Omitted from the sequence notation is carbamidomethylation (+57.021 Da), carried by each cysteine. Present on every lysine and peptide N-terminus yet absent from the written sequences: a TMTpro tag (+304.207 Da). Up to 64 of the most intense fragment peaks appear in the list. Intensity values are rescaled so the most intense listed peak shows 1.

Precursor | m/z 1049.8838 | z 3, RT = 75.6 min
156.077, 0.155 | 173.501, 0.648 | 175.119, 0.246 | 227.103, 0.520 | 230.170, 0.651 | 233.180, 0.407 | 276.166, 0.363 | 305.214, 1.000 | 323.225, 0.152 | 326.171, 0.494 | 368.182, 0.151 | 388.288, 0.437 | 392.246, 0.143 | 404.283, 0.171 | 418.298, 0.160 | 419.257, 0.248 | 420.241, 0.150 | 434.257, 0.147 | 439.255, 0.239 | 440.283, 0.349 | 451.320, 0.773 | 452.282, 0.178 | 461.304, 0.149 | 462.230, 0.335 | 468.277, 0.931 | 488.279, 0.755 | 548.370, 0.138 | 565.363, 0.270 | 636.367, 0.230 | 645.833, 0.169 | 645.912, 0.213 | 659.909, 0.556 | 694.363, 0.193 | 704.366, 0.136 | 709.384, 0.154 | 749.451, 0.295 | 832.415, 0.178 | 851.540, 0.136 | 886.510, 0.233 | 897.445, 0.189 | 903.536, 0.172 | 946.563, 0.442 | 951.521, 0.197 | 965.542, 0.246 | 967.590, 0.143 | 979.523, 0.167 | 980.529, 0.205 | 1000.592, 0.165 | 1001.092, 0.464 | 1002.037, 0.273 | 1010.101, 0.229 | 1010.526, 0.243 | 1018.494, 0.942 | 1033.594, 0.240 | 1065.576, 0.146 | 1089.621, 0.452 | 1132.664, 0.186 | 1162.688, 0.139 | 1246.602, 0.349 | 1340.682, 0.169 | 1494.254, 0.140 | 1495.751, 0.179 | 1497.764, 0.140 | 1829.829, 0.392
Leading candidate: YPALHKPENQDIDWGALEGETR
Chance of being right: 99%
Mods: only the fixed ones
Elemental formula: C128[13C]14H217N33[15N]4O43
Precursor mass error: +0.4 ppm
Share of listed intensity explained: 36%
Backbone bonds with an ion: 11 of 21
Neutral mass: 3146.630 Da
Order not fixed by the main ion series: P2-A3, P7-D11, I12-D13, G15-E18, G19-E20
Ions assigned:
305.214,cleaved tag
1018.494,y9
468.277,b1
659.909,b6²⁺
1829.829,y16
276.166,y2
440.283,a1
1246.602,y11
462.230,y4
749.451,b4
175.119,y1
886.510,b5
636.367,b3
951.521,b11²⁺
832.415,y8
1340.682,y21²⁺
1065.576,b13²⁺
851.540,internal-PALHK

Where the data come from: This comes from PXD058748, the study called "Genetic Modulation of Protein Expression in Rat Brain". The sample was obtained from Rattus norvegicus. Digestion was done with trypsin. For these measurements the instrument was Orbitrap Fusion and fragmentation was done by HCD.